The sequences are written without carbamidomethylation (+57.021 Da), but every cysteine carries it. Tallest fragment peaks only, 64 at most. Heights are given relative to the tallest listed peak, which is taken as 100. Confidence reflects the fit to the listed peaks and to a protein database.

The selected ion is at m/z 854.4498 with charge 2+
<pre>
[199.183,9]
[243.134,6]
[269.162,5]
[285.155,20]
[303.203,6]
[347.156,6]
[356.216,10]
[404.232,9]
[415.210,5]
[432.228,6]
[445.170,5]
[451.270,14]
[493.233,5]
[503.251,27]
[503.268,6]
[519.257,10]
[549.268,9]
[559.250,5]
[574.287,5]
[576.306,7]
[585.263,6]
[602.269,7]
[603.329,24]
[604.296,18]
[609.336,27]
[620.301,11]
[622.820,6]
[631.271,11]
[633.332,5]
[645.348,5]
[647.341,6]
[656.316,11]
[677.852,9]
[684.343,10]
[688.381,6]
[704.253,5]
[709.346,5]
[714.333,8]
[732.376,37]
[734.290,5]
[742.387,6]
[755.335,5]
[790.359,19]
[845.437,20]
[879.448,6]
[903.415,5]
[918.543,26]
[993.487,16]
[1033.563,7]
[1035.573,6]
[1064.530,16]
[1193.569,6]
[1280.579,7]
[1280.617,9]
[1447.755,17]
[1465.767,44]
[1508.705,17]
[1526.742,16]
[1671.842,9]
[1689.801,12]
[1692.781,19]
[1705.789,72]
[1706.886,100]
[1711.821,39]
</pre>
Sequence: LELM[+15.9949]TADPVIGTYIR
Reliability: 0.99
Could also be: none found
Modifications: oxidation on M4
Elemental formula: C76H126N18O24S
Matched intensity: 30%
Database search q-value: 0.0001
Species: Akkermansia muciniphila
Observed mass: 1706.885 Da
Fragment assignments:
243.134  b(2)
356.216  b(3)
451.270  y(3)
503.251  b(4)
576.306  a(5)
603.329  y(11)²⁺
604.296  b(5)
609.336  y(5)
790.359  b(7)
845.437  precursor-H2O²⁺
918.543  y(8)
1033.563  y(9)
1035.573  b(10)-CH4SO
1447.755  y(13)-H2O
1465.767  y(13)

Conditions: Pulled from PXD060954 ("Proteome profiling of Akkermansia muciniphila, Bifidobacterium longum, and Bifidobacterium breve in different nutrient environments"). Sample from Akkermansia muciniphila ATCC BAA-835. Recorded for this sample: strain: ATCC BAA-835; treatment: monoculture; medium: BHI base medium; material: cell pellet; time: 24 h. Cleavage enzyme: trypsin. Analysis was carried out on timsTOF Pro.